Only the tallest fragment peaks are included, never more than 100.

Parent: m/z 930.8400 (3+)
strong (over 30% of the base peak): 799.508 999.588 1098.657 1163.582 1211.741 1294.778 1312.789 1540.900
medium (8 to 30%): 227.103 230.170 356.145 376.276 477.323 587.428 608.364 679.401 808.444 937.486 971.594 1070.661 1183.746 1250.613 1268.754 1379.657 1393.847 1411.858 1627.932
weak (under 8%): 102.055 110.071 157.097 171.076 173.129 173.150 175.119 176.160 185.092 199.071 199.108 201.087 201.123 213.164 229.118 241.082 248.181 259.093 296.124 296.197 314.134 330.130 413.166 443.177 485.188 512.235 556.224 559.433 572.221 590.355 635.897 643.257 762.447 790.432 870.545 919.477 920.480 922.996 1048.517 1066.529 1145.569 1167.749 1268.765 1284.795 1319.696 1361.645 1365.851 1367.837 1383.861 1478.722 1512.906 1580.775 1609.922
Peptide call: [TMT6plex]-K[TMT6plex]PDAEVLTVESPEEEAMTK[TMT6plex] [99%]
Mods: a TMT 6/10/11-plex tag on the N-terminus, a TMT 6/10/11-plex tag on K1 and a TMT 6/10/11-plex tag on K19 | Precursor mass error: +0.2 ppm | Share of listed intensity explained: 95% | Cleavages seen: 17 of 18 | From protein: Protein AHNAK2 (AHNAK2, Q8IVF2) | Location: 5165-5183 | Observed mass: 2789.498 Da
What each peak is:
mz,ion
376.276,y1 +K[TMT6plex]
477.323,y2 +T
608.364,y3 +M
679.401,y4 +A
808.444,y5 +E
937.486,y6 +E
1066.529,y7 +E
1163.582,y8 +P
1250.613,y9 +S
1379.657,y10 +E
1478.722,y11 +V
587.428,b1 +[TMT6plex]-K[TMT6plex]
799.508,b3 +PD
870.545,b4 +A
999.588,b5 +E
1098.657,b6 +V
1211.741,b7 +L
1312.789,b8 +T
1411.858,b9 +V
1540.900,b10 +E
1627.932,b11 +S
590.355,y3-H2O
790.432,y5-H2O
919.477,y6-H2O
1048.517,y7-H2O
1145.569,y8-H2O
1361.645,y10-H2O
1294.778,b8-H2O
1393.847,b9-H2O
762.447,b10-NH3^2+
1609.922,b11-H2O
559.433,a1
971.594,a5
1070.661,a6
1183.746,a7
1284.795,a8
1383.861,a9
1512.906,a10
157.097,int SP-CO
173.129,int TV-CO
185.092,int SP
199.108,int PE-CO
201.087,int AE
201.123,int TV
227.103,int PE
229.118,int EV
241.082,int EE-H2O
259.093,int EE
296.124,int ESP-H2O
314.134,int ESP
330.130,int EEA
356.145,int PEE
413.166,int PDAE
443.177,int ESPE
485.188,int PEEE
512.235,int PDAEV
556.224,int PEEEA
102.055,immonium E
230.170,tag ion
920.480,y6-H2O M+1

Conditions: The sample originates from Homo sapiens. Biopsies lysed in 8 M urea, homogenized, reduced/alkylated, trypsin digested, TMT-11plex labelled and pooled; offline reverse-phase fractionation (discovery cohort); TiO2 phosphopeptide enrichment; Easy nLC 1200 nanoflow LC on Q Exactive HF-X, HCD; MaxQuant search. The sample: material: esophageal biopsy; multiplexed: Barrett's esophagus, paired adjacent normal and non-Barrett's control biopsies. For digestion, trypsin was used. Measurements were performed with Q Exactive HF-X as the instrument. Multiply charged fragments may be listed at their singly charged m/z, since the data were charge-deconvoluted.